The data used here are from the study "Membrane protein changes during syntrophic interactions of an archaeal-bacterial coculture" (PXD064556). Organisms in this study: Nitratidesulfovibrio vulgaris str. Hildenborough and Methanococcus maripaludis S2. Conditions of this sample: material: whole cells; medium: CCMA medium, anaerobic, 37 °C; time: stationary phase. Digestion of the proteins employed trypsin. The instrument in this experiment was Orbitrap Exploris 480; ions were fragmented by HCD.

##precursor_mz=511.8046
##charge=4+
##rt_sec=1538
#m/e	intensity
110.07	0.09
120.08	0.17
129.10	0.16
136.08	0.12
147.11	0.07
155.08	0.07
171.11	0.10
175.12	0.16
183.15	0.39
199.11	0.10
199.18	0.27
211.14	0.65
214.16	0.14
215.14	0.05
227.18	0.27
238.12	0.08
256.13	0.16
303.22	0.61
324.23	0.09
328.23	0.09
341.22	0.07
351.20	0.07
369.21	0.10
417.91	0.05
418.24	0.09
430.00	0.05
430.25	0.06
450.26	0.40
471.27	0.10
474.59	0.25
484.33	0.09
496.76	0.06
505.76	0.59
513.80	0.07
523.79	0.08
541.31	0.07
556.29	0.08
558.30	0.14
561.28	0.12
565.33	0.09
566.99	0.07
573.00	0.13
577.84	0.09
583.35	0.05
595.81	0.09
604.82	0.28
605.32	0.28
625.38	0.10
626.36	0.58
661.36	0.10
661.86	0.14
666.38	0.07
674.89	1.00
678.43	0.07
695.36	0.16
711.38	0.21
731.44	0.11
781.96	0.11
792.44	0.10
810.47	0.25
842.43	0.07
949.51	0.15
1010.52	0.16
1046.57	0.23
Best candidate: ILTPGTLPPQIRPIEDKR
ID confidence: 0.99
Could also be: n/a
Mods: none
Share of listed intensity explained: 57%
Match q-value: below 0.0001
Protein: Phenylacetate-coenzyme A ligase, putative (DVU_3253, Q726B2)
Position in protein: 401-418
Taxon: Nitratidesulfovibrio vulgaris
Neutral mass: 2043.189 Da
Assignments:
155.08: PG internal
171.11: TP-CO internal
175.12: y1
183.15: LP-CO internal
199.11: TP internal
199.18: a2
211.14: LP internal
215.14: LT internal
227.18: b2
238.12: TPG-H2O internal
256.13: TPG internal
303.22: y2
328.23: b3
369.21: LTPG internal
417.91: y10+++
418.24: y3
430.00: y15++++
430.25: y15++++ isotope
450.26: y11+++
513.80: y8++
565.33: b6-H2O
573.00: y15+++
577.84: y9++
583.35: b6
626.36: y10++
666.38: y11-NH3++
674.89: y11++
731.44: y12++
781.96: y13++
810.47: y14++